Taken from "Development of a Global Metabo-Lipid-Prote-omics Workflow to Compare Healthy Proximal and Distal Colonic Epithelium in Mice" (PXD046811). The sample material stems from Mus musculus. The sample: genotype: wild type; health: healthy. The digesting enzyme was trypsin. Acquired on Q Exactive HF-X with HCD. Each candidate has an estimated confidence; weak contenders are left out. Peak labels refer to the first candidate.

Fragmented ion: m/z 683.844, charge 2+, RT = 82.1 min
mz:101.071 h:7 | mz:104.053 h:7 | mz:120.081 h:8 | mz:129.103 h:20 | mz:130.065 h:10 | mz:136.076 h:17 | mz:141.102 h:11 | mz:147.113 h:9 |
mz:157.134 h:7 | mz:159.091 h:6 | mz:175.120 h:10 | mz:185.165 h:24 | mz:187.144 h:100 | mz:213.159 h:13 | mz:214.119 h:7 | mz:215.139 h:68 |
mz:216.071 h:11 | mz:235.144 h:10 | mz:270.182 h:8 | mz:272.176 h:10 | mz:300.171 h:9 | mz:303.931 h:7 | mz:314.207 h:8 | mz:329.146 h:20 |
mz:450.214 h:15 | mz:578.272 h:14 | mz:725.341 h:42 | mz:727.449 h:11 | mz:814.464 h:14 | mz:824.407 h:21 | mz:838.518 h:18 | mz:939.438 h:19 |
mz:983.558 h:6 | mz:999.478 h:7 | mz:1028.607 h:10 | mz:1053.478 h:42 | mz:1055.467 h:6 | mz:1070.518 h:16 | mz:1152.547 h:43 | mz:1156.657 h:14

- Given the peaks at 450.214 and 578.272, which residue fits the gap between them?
  It works out to 128.058, which fits glutamine (Q) (residue mass 128.059).

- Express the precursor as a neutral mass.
  It comes to 1365.673 Da, via (m/z − 1.00728) × 2.

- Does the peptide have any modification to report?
  No, there is none to report.

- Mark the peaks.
  175.120 is y1; 450.214 is y4; 578.272 is y5; 725.341 is y6; 824.407 is y7; 939.438 is y8; 1053.478 is y9; 1152.547 is y10; 215.139 is b2; 314.207 is b3; 187.144 is a2; 185.165 is IV-CO internal; 213.159 is IV internal; 214.119 is VN internal; 329.146 is VND internal; 101.071 is Imm-Q; 104.053 is Imm-M; 120.081 is Imm-F

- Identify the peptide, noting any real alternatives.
  TIVNDVFQGSMR
P(correct): 0.99
Also possible: none

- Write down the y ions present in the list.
  y1, y4, y5, y6, y7, y8, y9 and y10.

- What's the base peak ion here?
  What appears at m/z 187.144 is a2, namely the first 2 residues (TI), charge 1+, minus CO.

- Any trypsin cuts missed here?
  None present.